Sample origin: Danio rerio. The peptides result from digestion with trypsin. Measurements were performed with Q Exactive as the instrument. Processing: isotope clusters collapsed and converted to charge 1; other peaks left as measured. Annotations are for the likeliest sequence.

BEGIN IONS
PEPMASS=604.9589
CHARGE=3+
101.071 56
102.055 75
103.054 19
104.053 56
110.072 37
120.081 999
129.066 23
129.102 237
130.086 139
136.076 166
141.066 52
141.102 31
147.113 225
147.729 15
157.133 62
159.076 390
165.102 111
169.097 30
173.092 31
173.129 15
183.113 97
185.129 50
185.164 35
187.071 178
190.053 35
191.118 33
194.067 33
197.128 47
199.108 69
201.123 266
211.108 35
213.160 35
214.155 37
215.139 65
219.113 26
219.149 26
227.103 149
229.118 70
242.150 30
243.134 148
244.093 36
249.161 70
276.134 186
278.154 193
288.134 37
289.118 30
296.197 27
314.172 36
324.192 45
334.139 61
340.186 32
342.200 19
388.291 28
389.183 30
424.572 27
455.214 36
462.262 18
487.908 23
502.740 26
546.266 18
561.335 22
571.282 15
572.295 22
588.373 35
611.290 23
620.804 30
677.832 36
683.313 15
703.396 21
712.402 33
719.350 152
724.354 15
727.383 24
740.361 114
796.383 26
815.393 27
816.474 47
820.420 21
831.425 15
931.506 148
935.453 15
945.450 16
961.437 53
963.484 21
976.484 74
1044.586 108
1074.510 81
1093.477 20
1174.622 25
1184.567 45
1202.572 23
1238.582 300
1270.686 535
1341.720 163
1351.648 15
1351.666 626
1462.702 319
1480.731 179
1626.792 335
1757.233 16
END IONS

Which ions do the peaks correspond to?
147.113	y1 +K
278.154	y2 +M
976.484	y8
546.266	y9 2+ +D
1238.582	y10 +F
1351.666	y11 +L
740.361	y12 2+ +Q
1626.792	y13 +F
187.071	b2 +DA
334.139	b3 +F
129.102	y1-H2O
130.086	y1-NH3
389.183	y3-H2O
1462.702	y12-NH3
159.076	a2
191.118	int. AF-CO
199.108	int. TP
214.155	int. QL-CO
219.113	int. AF
242.150	int. QL
244.093	int. NE
276.134	int. FQ
101.071	immonium Q
102.055	immonium E
104.053	immonium M
120.081	immonium F

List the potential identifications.
DAFQLFDRTPTNEMK 99%

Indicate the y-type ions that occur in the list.
y1, y2, y8, y9, y10, y11, y12 and y13.

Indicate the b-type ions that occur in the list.
b2 and b3.

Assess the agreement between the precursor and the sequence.
The theoretical m/z is 604.9577, which gives an error of +2.0 ppm.